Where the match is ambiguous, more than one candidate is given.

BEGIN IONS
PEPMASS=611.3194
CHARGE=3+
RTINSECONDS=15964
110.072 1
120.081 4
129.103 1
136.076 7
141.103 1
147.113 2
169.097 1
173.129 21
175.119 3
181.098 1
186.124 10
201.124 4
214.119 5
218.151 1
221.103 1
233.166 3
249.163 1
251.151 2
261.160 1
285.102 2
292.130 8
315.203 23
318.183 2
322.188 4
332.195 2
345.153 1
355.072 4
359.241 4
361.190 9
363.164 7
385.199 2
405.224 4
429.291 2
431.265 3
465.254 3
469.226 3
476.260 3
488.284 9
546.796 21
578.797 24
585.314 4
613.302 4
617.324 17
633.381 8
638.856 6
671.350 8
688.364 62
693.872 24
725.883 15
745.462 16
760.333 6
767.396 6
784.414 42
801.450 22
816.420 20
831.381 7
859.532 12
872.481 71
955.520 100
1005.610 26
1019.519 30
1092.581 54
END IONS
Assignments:
175.119 y(1) +R
359.241 y(3) +LA
488.284 y(4) +E
617.324 y(5) +E
688.364 y(6) +A
801.450 y(7) +L
872.481 y(8) +A
1019.519 y(9) +M(ox)
578.797 y(10)^2+ +H
816.420 y(14)^2+
201.124 b(2) +SL
784.414 y(7)-NH3
955.520 y(9)-CH4SO
1092.581 y(10)-CH4SO
546.796 y(10)-CH4SO^2+
725.883 y(13)-H2O^2+
173.129 a(2)
251.151 internal LH
285.102 internal HM(ox)
292.130 internal YQ
322.188 internal ALH
469.226 internal ALHM(ox)
110.072 Imm-H
136.076 Imm-Y
Proposed sequence: SLYQALHM(ox)ALAEELAR
Confidence: confident
Elemental formula: C80H130N22O25S | Calculated mass: 1830.9298 Da | Explained intensity: 71% | Bond coverage: 10 of 15 | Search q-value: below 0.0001 | Taxon: Toxoplasma gondii | Precursor neutral mass: 1830.936 Da | Residues the ladder does not order: S1-L2, Y3-L6, L14-A15
Probable co-eluting peptide: NVFLLGFIPAK, charge 2, m/z 609.87; its peaks: y(1) 147.113, b(2) 214.119, y(2) 218.151, y(3) 315.203, b(3) 361.190, y(7) 745.462, y(9) 1005.610

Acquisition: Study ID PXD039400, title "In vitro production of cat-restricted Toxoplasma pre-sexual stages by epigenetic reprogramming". The study's record names Homo sapiens and Toxoplasma gondii RH. Proteolysis: trypsin. Measured on Q Exactive HF.